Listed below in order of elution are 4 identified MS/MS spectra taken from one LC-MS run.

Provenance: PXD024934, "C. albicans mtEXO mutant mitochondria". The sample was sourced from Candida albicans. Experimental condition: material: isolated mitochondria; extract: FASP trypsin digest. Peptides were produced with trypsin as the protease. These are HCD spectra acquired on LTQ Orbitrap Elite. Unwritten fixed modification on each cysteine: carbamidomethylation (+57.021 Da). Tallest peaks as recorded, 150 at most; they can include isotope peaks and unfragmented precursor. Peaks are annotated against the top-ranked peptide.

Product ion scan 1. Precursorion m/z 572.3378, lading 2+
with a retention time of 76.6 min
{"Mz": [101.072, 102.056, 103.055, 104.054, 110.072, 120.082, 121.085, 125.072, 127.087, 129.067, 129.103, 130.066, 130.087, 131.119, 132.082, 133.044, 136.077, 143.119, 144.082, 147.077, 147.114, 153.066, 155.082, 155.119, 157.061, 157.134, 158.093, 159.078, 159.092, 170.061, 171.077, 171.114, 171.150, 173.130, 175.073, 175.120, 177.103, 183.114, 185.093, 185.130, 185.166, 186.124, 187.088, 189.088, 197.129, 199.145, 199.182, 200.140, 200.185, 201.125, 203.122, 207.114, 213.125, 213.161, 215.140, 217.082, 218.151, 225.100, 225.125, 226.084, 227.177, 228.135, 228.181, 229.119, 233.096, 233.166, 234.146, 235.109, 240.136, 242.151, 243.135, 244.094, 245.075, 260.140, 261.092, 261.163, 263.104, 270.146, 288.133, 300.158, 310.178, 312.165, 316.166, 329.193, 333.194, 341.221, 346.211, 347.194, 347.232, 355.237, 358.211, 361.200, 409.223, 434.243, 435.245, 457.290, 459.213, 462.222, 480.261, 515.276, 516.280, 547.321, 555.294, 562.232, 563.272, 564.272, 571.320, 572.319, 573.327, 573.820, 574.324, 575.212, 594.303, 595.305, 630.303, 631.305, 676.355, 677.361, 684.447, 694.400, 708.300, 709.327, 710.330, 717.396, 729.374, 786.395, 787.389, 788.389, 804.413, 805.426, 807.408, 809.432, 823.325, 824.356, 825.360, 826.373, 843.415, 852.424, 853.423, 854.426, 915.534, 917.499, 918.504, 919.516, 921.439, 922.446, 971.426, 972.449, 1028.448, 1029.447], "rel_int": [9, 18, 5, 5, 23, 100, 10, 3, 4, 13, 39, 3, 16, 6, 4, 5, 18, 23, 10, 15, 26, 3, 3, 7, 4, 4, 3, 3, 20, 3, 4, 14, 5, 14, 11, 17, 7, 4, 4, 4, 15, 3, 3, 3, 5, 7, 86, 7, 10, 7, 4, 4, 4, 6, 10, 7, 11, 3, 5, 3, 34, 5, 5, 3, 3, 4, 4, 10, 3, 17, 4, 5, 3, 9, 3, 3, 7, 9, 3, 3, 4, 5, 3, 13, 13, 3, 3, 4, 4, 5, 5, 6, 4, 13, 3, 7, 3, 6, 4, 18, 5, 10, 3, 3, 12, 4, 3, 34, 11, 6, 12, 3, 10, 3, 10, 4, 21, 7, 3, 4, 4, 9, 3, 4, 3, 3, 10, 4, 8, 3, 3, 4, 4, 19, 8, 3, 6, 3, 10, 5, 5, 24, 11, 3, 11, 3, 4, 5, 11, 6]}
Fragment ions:
- y1 +K, 147.114
- y2 +A, 218.151
- y3 +E, 347.194
- y4 +D, 462.222
- y5 +T, 563.272
- y6 +L, 676.355
- y7 +Q, 804.413
- y8 +L, 917.499
- b2 +II, 227.177
- y1-H2O, 129.103
- y1-NH3, 130.087
- y2-H2O, 200.140
- y2-NH3, 201.125
- y7-NH3, 787.389
- a2, 199.182
- internal ILQ, 355.237
- internal LTDE, 459.213
- Q immonium, 101.072
- E immonium, 102.056
- a2 iso1, 200.185
- b2 iso1, 228.181
- y5 iso1, 564.272
- y6 iso1, 677.361
- y7-NH3 iso1, 788.389
- y8 iso1, 918.504
Peptide candidates:
* IILQLTDEAK [firm, 99%]

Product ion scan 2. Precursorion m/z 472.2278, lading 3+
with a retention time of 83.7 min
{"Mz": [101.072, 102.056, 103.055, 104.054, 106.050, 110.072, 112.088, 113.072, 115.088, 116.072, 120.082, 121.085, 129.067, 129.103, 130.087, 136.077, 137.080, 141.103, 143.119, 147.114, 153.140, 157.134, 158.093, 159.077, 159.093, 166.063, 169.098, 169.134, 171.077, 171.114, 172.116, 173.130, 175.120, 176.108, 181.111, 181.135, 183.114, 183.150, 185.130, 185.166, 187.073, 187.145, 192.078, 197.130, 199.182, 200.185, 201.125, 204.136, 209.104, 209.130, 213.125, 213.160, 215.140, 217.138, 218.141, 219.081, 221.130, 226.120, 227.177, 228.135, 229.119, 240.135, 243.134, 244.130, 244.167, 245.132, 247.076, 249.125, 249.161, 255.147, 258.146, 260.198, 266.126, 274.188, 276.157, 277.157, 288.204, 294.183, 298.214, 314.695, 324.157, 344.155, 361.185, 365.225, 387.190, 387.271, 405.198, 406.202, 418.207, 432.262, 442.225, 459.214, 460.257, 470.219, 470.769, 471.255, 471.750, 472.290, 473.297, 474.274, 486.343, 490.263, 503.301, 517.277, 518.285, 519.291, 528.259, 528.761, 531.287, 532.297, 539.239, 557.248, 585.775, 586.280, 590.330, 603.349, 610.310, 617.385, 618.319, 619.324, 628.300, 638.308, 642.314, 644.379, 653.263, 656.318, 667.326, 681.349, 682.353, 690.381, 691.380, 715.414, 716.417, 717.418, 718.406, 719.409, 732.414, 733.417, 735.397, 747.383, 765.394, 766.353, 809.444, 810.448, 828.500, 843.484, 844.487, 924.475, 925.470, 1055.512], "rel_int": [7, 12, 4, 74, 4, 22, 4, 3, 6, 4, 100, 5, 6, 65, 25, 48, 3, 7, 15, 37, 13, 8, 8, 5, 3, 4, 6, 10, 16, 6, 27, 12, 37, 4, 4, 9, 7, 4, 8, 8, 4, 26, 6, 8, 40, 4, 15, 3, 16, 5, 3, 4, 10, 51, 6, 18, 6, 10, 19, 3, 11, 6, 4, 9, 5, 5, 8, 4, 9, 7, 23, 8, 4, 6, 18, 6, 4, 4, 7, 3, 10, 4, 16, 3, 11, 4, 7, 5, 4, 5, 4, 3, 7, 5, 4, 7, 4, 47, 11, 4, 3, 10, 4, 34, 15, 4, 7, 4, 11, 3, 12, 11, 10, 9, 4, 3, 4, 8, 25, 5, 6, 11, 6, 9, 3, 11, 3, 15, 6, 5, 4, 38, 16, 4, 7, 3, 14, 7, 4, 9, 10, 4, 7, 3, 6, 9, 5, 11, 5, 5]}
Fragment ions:
- y1 +K, 147.114
- y2 +E, 276.157
- y3 +E, 405.198
- y5 +YL, 681.349
- y6 +K, 809.444
- y7 +D, 924.475
- y8 +M, 1055.512
- y8++, 528.259
- y9++ +D, 585.775
- y10++ +L, 642.314
- y1-H2O, 129.103
- y1-NH3, 130.087
- y2-H2O, 258.146
- y3-H2O, 387.190
- a2, 217.138
- internal YLE, 406.202
- E immonium, 102.056
- M immonium, 104.054
- Y immonium, 136.077
- Y immonium iso1, 137.080
- a2 iso1, 218.141
- y8++ iso1, 528.761
- y9++ iso1, 586.280
- y5 iso1, 682.353
- y6 iso1, 810.448
- y7 iso1, 925.470
Peptide candidates:
* MLDMDKYLEEK [firm, 99%]
Looks chimeric with: LLALLQDR, charge 2, m/z 471.30; its peaks: y1 175.120, b2 227.177, b3 298.214, y3 418.207, y4 531.287, y5 644.379, y6 715.414, y7 828.500

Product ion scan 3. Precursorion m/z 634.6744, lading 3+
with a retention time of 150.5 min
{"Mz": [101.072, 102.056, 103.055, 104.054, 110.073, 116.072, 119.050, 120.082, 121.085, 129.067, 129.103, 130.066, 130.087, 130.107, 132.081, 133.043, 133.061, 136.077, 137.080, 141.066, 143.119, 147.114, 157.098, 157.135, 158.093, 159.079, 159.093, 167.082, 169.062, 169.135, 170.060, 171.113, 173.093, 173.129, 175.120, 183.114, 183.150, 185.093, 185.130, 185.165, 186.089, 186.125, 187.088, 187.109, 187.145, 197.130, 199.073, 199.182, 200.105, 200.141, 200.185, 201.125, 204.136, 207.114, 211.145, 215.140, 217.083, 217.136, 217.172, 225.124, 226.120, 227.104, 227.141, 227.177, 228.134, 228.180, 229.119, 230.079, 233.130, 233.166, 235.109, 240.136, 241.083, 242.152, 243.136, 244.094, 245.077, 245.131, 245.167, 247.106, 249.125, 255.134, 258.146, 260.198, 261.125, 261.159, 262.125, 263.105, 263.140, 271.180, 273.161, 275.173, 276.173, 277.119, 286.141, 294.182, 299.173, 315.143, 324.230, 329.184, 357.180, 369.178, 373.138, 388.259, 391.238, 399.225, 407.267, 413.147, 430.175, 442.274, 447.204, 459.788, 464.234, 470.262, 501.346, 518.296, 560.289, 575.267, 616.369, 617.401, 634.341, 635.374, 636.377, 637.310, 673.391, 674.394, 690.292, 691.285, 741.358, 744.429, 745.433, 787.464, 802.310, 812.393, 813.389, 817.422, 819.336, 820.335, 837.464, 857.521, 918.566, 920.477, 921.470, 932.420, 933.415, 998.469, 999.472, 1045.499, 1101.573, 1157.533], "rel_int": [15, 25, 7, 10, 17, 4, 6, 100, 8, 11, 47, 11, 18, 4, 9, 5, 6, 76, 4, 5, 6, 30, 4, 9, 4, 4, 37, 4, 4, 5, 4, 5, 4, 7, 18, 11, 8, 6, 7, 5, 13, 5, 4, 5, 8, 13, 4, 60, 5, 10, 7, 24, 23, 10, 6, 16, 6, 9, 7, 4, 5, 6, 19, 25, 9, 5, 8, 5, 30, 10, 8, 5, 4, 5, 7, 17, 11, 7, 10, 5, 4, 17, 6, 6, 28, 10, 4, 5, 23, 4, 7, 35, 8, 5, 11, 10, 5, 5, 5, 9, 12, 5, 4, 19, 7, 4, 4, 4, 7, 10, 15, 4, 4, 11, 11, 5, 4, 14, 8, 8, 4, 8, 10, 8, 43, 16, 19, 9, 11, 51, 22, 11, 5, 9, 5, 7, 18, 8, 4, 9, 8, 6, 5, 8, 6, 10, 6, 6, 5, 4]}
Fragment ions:
- y1 +K, 147.114
- y2 +G, 204.136
- y3 +A, 275.173
- y4 +L, 388.259
- y5 +L, 501.346
- y6 +D, 616.369
- y7 +G, 673.391
- y8 +A, 744.429
- y9 +I, 857.521
- y11 +DE, 1101.573
- b2 +LL, 227.177
- b3 +P, 324.230
- b8, 1045.499
- y1-H2O, 129.103
- y1-NH3, 130.087
- y2-H2O, 186.125
- y2-NH3, 187.109
- y3-NH3, 258.146
- a2, 199.182
- internal IAG, 242.152
- internal AGD, 244.094
- internal GDL, 286.141
- internal IAGD, 357.180
- internal QDE, 373.138
- internal GDLL, 399.225
- internal WQD, 430.175
- internal PYW, 447.204
- internal LPYW, 560.289
- internal PYWQ, 575.267
- internal PYWQD, 690.292
- internal PYWQDE, 819.336
- Q immonium, 101.072
- E immonium, 102.056
- Y immonium, 136.077
- W immonium, 159.093
- y1-H2O iso1, 130.107
- Y immonium iso1, 137.080
- a2 iso1, 200.185
- b2 iso1, 228.180
- y7 iso1, 674.394
- y8 iso1, 745.433
- internal PYWQDE iso1, 820.335
Peptide candidates:
* LLPYWQDEIAGDLLAGK [firm, 99%]

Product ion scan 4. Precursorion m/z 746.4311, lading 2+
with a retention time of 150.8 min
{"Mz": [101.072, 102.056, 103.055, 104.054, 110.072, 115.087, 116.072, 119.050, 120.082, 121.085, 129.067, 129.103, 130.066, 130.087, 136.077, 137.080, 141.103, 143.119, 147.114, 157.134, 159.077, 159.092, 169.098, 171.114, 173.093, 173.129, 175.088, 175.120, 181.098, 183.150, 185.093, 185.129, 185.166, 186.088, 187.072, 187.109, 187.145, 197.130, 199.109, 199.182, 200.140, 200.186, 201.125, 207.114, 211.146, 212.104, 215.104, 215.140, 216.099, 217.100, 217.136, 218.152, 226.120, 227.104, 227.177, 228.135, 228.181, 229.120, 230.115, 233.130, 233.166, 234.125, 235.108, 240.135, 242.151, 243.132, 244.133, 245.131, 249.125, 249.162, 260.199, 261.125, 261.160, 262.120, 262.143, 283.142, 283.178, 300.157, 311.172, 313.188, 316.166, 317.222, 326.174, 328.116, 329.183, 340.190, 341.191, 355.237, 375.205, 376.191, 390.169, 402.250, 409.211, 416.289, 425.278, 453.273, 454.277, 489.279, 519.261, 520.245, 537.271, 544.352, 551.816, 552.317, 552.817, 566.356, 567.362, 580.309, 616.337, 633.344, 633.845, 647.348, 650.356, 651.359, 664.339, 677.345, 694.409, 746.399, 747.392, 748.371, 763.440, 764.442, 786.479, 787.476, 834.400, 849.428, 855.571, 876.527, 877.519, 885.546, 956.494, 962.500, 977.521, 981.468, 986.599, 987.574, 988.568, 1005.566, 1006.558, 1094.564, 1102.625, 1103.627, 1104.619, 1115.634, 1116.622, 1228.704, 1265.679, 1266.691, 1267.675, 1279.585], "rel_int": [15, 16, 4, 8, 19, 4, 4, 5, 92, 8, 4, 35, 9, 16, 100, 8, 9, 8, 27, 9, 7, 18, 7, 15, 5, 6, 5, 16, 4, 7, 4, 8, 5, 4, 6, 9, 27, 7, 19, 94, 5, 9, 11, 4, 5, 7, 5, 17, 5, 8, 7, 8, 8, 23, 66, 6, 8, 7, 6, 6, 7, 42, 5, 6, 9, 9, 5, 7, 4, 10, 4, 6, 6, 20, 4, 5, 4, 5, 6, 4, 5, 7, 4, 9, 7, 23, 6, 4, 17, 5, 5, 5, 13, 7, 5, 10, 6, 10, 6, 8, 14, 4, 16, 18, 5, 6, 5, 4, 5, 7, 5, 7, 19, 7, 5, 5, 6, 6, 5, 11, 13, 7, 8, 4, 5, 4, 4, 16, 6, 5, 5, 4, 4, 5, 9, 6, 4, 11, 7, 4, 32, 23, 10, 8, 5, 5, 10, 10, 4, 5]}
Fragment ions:
- y1 +K, 147.114
- y2 +D, 262.143
- y3 +F, 409.211
- y4 +Q, 537.271
- y5 +L, 650.356
- y6 +L, 763.440
- y7 +L, 876.527
- y8 +E, 1005.566
- y9 +P, 1102.625
- y9++, 551.816
- y10 +Y, 1265.679
- y10++, 633.344
- b2 +II, 227.177
- b5 +YPE, 616.337
- y1-H2O, 129.103
- y1-NH3, 130.087
- y2-H2O, 244.133
- y4-H2O, 519.261
- y4-NH3, 520.245
- a2, 199.182
- internal PE-CO, 199.109
- internal PE, 227.104
- internal YP-CO, 233.130
- internal LQ, 242.151
- internal YP, 261.125
- internal PEL, 340.190
- internal LLQ, 355.237
- internal YPE, 390.169
- internal PELL, 453.273
- internal PELLL, 566.356
- Q immonium, 101.072
- E immonium, 102.056
- F immonium, 120.082
- Y immonium, 136.077
- F immonium iso1, 121.085
- Y immonium iso1, 137.080
- a2 iso1, 200.186
- b2 iso1, 228.181
- internal PEL iso1, 341.191
- internal PELL iso1, 454.277
- y9++ iso1, 552.317
- y9++ iso2, 552.817
- y10++ iso1, 633.845
- y5 iso1, 651.359
- y6 iso1, 764.442
- y9 iso1, 1103.627
- y10 iso1, 1266.691
Peptide candidates:
* IIYPELLLQFDK [firm, 99%]